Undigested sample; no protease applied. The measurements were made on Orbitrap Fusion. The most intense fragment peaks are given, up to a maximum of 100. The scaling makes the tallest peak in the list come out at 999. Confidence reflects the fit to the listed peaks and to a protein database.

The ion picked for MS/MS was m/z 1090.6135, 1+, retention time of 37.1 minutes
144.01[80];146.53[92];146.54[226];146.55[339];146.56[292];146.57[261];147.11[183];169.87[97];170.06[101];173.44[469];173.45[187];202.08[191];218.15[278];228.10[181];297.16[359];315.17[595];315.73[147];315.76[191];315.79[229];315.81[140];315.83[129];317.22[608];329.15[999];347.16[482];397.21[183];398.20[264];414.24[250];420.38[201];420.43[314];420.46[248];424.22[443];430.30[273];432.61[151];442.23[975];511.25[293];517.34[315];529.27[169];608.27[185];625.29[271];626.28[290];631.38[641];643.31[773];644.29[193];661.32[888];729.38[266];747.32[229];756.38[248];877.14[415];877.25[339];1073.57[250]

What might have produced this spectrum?
#1 SSATLNSIVAK 99%

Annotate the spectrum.
- 147.11: y1
- 218.15: y2
- 317.22: y3
- 430.30: y4
- 517.34: y5
- 631.38: y6
- 347.16: b4
- 661.32: b7
- 442.23: b5-H2O
- 643.31: b7-H2O
- 644.29: b7-NH3
- 756.38: b8-H2O
- 297.16: internal LNS-H2O
- 315.17: internal LNS
- 414.24: internal NSIV

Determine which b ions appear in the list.
b4 and b7.

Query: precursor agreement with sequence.
Compared with the calculated m/z (1090.6103), the error amounts to +3.0 ppm.

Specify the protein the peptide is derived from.
E3 ubiquitin-protein ligase MYLIP (MYLIP, Q8WY64), residues 149 to 159.